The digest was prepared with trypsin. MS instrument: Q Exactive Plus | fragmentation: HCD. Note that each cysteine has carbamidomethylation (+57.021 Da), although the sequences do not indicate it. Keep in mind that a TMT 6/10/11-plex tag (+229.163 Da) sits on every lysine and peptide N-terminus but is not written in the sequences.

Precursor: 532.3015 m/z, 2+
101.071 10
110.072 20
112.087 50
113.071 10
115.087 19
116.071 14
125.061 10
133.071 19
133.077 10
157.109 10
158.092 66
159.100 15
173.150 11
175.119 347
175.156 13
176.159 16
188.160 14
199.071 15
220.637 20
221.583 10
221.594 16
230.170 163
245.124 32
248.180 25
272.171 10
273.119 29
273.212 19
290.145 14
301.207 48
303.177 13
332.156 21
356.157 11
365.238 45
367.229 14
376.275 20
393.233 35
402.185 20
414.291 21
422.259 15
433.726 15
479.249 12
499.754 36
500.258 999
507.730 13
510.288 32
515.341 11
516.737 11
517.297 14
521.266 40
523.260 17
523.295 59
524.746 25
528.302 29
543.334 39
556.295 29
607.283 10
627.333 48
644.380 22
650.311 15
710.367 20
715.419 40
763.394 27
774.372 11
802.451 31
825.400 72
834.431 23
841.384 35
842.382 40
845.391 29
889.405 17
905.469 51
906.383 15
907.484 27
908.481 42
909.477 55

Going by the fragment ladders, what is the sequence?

The precursor at m/z 532.3015 with charge 2+ has a neutral mass of 1062.588 Da.

The y series goes from the C-terminus, and its starting value is water plus a proton (19.018):
y1 175.119: +156.101 = R
y? 521.266: +346.147 = residues not identified by this step
y? 650.311: +129.045 = E
y? 763.394: +113.083 = L/I
The gap from the last y ion to the whole peptide (MH+) is 300.20, which corresponds to A with the terminal +229.16

b ladder (N-terminus first), start = proton (1.007):
b1 301.207: +300.200 = A with the terminal +229.16
b2 414.291: +113.084 = L/I
b3 543.334: +129.043 = E
b4 644.380: +101.046 = T
b5 715.419: +71.039 = A
b6 802.451: +87.032 = S
Final b -> MH+ less water: 243.13 = a gap consistent with R + S

Joining the ladders at b 802.451 and y 175.119: 87.03 = S

Sequence matched: ALETASSR (theoretical mass 1062.587 Da). The mass differences alone cannot distinguish L from I.

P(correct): 99%
Assignments:
112.09,immonium R-NH3
157.11,y1-H2O
158.09,y1-NH3
175.12,y1
230.17,whole tag
245.12,y2-NH3
273.21,a1
301.21,b1
332.16,y3-NH3
414.29,b2
515.34,a3
521.27,y5
523.30,prec-H2O++
543.33,b3
644.38,b4
650.31,y6
715.42,b5
763.39,y7
802.45,b6